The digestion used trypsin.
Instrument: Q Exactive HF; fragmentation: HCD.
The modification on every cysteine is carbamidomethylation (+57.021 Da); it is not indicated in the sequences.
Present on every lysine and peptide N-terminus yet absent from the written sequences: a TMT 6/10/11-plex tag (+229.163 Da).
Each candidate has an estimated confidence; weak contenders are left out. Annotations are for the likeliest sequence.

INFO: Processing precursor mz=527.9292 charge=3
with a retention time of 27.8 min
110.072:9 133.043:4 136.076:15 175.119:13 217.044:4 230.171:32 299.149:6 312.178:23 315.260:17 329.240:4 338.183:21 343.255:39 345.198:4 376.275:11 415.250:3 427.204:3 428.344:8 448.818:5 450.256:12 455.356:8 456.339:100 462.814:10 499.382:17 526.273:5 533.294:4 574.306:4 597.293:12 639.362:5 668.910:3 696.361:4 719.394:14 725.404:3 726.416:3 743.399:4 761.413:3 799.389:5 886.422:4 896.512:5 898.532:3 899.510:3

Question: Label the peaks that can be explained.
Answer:
230.171  cleaved tag
312.178  y2
136.076  imm. Y
719.394  b5-CH4SO
175.119  y1
597.293  b3
450.256  b2
110.072  imm. H
639.362  y5
799.389  y6
526.273  y4
696.361  b4
886.422  y7
133.043  imm. C(cam)
533.294  b3-CH4SO
427.204  y3

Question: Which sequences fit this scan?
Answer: GYM(ox)VSCLVDHR
Est. probability: 99%

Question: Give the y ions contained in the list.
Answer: y1, y2, y3, y4, y5, y6 and y7.

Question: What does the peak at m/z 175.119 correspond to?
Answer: m/z 175.119 is due to y1, that is, the last residue (R), charge 1+.

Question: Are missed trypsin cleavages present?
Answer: None were missed.